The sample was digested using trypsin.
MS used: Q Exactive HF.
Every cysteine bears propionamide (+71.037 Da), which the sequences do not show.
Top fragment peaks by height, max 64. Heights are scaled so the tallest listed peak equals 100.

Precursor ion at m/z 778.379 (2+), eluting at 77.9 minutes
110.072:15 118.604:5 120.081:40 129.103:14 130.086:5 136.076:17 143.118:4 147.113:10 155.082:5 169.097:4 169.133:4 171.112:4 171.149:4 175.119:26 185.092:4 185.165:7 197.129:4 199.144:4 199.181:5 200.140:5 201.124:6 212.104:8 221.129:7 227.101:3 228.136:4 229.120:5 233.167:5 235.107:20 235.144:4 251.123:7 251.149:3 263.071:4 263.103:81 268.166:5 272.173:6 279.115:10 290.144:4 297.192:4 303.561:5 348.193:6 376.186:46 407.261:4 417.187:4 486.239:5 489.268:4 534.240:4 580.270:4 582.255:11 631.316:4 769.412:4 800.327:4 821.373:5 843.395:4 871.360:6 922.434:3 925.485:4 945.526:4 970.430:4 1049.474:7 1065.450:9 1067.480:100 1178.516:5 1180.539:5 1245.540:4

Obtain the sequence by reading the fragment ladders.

Precursor m/z 778.379 at 2+ works out to 1554.743 Da neutral mass.

y ladder from the C-terminus, baseline water + proton = 19.018:
y1 175.119: +156.101 = R
y2 290.144: +115.025 = D
y4 582.255: +292.111 = a gap (could be E + Y, in either order)
y 800.327: +218.072 = a gap (could be A + M(+15.99), or M + S, in either order)
y 871.360: +71.033 = A
y 970.430: +99.070 = V
y 1067.480: +97.050 = P
Beyond the last y ion, up to the whole peptide (MH+): 488.27 = an open gap

b series, N-terminal residue first, counted from a proton (1.007):
b2 263.103: +262.096 = a gap (could be D + F, or M + M, in either order)
b3 376.186: +113.083 = L/I
b4 489.268: +113.082 = L/I

These singly charged ions give only part of the sequence: <262.096>LLPVA<218.072><292.111>DR. Mass does not tell L from I, so L stands for either.

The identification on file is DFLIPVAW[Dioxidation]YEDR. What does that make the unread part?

DF weighs 262.095, for the gap of 262.096.
W[Dioxidation] weighs 218.069, for the gap of 218.072.
YE weighs 292.106, for the gap of 292.111.
Calculated mass 1554.735 Da; observed 1554.743 Da.

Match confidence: 90%
Peak annotations: 120.081 imm(F), 136.076 imm(Y), 143.118 int(VA-CO), 169.133 int(PV-CO), 171.112 int(VA), 175.119 y1, 197.129 int(PV), 235.107 a2, 263.103 b2, 268.166 int(PVA), 290.144 y2, 348.193 a3, 376.186 b3, 489.268 b4, 534.240 y8²⁺, 582.255 y4, 800.327 y5, 871.360 y6, 970.430 y7, 1049.474 y8-H2O, 1067.480 y8